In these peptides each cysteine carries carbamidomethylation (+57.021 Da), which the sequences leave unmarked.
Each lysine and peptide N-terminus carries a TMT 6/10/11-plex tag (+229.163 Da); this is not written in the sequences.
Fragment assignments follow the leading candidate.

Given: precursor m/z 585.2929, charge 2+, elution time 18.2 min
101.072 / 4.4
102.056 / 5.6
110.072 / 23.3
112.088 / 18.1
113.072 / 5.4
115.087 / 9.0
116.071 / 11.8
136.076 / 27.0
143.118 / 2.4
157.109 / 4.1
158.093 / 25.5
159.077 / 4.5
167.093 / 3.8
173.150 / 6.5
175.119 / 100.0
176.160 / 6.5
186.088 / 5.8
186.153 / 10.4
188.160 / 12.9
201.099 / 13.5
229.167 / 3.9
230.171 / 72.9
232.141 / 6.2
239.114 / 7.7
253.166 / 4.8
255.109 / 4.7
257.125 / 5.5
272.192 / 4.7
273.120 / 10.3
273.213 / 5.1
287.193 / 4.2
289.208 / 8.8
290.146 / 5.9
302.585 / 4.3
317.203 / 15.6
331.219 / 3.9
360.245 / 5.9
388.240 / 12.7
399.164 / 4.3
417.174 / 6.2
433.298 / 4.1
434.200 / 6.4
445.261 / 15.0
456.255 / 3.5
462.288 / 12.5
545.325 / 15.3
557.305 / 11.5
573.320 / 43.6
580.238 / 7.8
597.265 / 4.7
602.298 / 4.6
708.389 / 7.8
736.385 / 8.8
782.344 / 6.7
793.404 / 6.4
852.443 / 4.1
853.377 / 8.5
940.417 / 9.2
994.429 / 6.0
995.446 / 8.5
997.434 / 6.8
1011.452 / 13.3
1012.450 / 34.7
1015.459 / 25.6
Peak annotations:
immonium Q: 101.072
immonium R-NH3: 112.088
immonium Y: 136.076
y1-H2O: 157.109
y1-NH3: 158.093
y1: 175.119
internal-GQ: 186.088
whole tag: 230.171
internal-AGQ: 257.125
y2-NH3: 273.120
a1: 289.208
y2: 290.146
b1: 317.203
a2: 360.245
b2: 388.240
y4-NH3: 417.174
y4: 434.200
b3: 445.261
a4: 545.325
b4: 573.320
y5-NH3: 580.238
y5: 597.265
a5: 708.389
b5: 736.385
y7: 782.344
b6: 793.404
y8: 853.377
Likeliest peptide: SAGQYGSDR (prob. 99%)
Mods: only the fixed ones
Precursor mass error: +3.2 ppm
Cleavages seen: 8 of 8
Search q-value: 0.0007
Organism: Mus musculus
Observed mass: 1168.571 Da
Peptide ends: one end was not made by the enzyme
Residues whose order the peaks leave open: none

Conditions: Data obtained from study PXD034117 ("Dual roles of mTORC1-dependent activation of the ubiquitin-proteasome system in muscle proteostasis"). The sample comes from Mus musculus. Experimental condition: material: skeletal muscle. Digestion: trypsin. For these measurements the instrument was Q Exactive HF.